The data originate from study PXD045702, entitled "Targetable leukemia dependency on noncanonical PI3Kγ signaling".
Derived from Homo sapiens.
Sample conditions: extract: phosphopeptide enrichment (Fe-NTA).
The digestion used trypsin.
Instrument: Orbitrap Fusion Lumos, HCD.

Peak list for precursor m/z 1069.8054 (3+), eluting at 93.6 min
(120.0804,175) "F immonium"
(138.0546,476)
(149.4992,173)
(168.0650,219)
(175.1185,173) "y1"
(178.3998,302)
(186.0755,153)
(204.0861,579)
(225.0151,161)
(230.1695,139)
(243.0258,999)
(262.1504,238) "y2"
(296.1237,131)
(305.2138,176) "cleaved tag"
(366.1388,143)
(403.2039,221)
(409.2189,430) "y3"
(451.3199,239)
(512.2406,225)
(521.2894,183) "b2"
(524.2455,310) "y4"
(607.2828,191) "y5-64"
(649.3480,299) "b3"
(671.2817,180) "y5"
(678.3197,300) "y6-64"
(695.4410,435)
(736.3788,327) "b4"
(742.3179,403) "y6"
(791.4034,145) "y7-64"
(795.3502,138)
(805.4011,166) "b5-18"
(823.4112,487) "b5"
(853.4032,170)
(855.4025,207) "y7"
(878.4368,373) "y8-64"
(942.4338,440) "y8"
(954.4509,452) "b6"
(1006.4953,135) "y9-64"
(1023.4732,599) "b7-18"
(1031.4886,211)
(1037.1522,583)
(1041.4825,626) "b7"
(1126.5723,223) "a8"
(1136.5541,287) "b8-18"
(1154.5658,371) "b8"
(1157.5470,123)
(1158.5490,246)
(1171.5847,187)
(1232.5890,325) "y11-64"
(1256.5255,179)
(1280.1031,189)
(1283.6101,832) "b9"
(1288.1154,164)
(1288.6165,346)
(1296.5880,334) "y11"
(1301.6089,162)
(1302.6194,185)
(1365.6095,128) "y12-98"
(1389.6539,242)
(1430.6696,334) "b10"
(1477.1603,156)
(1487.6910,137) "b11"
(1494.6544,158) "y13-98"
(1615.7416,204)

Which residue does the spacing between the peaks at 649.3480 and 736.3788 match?
The difference is 87.0308, which corresponds to serine (S), residue mass 87.0320.

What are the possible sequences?
[+304.2071]-SEQSSMSIEFGQES[+79.9663]PEQSLAM[+15.9949]DFSR
Confidence in the match: 0.90

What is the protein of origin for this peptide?
Microtubule-associated protein 1B (MAP1B, P46821), residues 1640 to 1664.

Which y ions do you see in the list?
y1, y2, y3, y4, y5, y6, y7, y8 and y11.